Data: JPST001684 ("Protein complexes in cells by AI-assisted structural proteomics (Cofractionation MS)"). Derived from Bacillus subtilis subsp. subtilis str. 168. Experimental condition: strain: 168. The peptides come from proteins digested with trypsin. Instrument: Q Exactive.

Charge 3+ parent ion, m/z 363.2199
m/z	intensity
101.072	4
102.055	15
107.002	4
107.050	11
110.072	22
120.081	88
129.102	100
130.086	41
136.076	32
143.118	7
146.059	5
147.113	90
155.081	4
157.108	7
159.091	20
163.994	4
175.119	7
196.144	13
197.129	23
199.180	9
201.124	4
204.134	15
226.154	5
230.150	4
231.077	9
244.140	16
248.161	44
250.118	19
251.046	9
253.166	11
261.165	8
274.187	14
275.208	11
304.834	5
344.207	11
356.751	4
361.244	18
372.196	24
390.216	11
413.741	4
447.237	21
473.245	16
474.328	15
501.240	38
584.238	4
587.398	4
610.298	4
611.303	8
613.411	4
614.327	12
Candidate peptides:
- RSQELLITK, 0.99
Elemental formula: C47H86N14O15
Monoisotopic mass: 1086.6397 Da
Matched intensity: 51%
Cleavages seen: 7 of 8
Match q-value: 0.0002
Source protein: Uncharacterized protein YqaP (yqaP, P45913)
Position in protein: 189-197
Protein's organism: Bacillus subtilis
Assignments:
147.113: y1
248.161: y2
361.244: y3
474.328: y4
244.140: b2
372.196: b3
501.240: b4
614.327: b5
129.102: y1-H2O
130.086: y1-NH3
230.150: y2-H2O
344.207: a3
473.245: a4
101.072: imm(Q)
102.055: imm(E)